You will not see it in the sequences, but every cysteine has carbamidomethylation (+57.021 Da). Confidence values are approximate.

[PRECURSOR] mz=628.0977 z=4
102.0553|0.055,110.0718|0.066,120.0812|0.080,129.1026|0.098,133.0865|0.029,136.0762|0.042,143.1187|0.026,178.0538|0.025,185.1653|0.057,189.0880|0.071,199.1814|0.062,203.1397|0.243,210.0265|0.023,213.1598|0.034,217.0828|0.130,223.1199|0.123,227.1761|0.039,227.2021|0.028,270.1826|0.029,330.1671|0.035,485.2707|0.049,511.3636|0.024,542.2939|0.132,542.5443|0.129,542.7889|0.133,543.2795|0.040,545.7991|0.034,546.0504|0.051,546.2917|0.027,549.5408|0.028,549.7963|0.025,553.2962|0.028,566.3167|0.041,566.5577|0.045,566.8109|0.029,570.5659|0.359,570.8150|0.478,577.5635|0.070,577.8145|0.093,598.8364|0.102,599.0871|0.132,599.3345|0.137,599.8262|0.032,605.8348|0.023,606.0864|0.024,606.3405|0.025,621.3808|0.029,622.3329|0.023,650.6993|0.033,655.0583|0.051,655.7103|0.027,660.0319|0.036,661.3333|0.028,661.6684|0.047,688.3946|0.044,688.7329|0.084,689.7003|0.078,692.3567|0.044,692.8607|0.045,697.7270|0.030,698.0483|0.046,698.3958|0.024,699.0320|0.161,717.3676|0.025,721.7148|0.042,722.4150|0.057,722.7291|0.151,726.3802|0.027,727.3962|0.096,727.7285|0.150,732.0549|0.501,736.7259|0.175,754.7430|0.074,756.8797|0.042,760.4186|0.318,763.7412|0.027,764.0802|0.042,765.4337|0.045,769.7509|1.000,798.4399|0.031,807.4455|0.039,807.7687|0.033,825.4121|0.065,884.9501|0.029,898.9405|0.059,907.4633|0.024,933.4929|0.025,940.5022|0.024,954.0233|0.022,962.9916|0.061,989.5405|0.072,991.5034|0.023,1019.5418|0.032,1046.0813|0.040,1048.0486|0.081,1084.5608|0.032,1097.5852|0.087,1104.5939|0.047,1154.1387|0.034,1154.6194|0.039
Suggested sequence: SEIAHRFKDLGEEHFKGLVLIA - 99%
Modified residues: none; Theoretical neutral mass: 2508.3489 Da; Explained intensity: 40%; Organism: Bos taurus
Ion assignments: E immonium = 102.0553 | H immonium = 110.0718 | F immonium = 120.0812 | a2+ = 189.0880 | y2+ = 203.1397 | b2+ = 217.0828 | internal-GLV = 270.1826 | b3+ = 330.1671 | b8++ = 485.2707 | b9++ = 542.7889 | y21++++ = 606.3405 | b17+++ = 661.3333 | b17+++ iso1 = 661.6684 | b12++ = 692.3567 | b12++ iso1 = 692.8607 | b18+++ = 699.0320 | b19+++ = 732.0549 | b13++ = 756.8797 | b20+++ = 769.7509 | b21+++ = 807.4455 | b14++ = 825.4121 | b15++ = 898.9405 | b16++ = 962.9916 | b17++ = 991.5034 | y18-H2O++ = 1046.0813 | b18++ = 1048.0486 | b9+ = 1084.5608 | b19++ = 1097.5852

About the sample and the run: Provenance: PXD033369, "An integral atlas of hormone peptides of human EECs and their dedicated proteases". The sample under study is from Homo sapiens. Sample details: genotype: wild type. Enzyme: none (no digestion step). Instrument | Orbitrap Exploris 480.